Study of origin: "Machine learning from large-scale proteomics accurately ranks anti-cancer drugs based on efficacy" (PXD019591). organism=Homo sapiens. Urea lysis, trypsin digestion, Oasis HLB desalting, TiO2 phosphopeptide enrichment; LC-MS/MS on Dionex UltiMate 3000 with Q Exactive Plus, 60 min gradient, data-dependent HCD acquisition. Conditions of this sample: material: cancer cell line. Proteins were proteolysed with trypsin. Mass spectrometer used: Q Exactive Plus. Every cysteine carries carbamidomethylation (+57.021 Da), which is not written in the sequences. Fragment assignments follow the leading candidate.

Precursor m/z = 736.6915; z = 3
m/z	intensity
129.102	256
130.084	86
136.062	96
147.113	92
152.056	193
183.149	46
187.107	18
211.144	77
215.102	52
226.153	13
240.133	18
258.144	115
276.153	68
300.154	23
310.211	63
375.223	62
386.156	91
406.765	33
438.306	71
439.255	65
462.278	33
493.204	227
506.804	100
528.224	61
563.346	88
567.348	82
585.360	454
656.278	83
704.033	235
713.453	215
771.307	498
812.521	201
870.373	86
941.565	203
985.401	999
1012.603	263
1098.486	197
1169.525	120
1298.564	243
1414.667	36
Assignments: 147.11 [y1+ +K] | 276.15 [y2+ +E] | 375.22 [y3+ +V] | 585.36 [y5+ +PL] | 713.45 [y6+ +K] | 812.52 [y7+ +V] | 406.77 [y7++] | 941.57 [y8+ +E] | 1012.60 [y9+ +A] | 506.80 [y9++] | 563.35 [y10++ +L] | 129.10 [y1-H2O+] | 130.08 [y1-NH3+] | 258.14 [y2-H2O+] | 567.35 [y5-H2O+] | 462.28 [y8-H2O++] | 528.22 [b4-H3PO4+] | 656.28 [b5-H3PO4+] | 771.31 [b6-H3PO4+] | 386.16 [b6-H3PO4++] | 870.37 [b7-H3PO4+] | 985.40 [b8-H3PO4+] | 493.20 [b8-H3PO4++] | 1098.49 [b9-H3PO4+] | 1169.53 [b10-H3PO4+] | 1298.56 [b11-H3PO4+] | 704.03 [precursor-H3PO4+++] | 183.15 [internal PL-CO] | 187.11 [internal DV-CO] | 211.14 [internal PL] | 215.10 [internal DV] | 226.15 [internal KP] | 300.15 [internal DLA] | 310.21 [internal PLV] | 438.31 [internal VKPL] | 439.26 [internal PLVE]
Matches:
* (+42.01)-S(+79.97)REMQDVDLAEVKPLVEK (very high)
Modified residues: acetylation on the N-terminus and phosphorylation on S1; Calculated mass: 2207.0545 Da; Precursor error: -0.8 ppm; Explained intensity: 94%; Bonds covered: 9 of 17; From protein: Protein NDRG1 (NDRG1, Q92597); Position in protein: 2-19; Species: Homo sapiens; Residues whose order the peaks leave open: S1-D8, P14-L15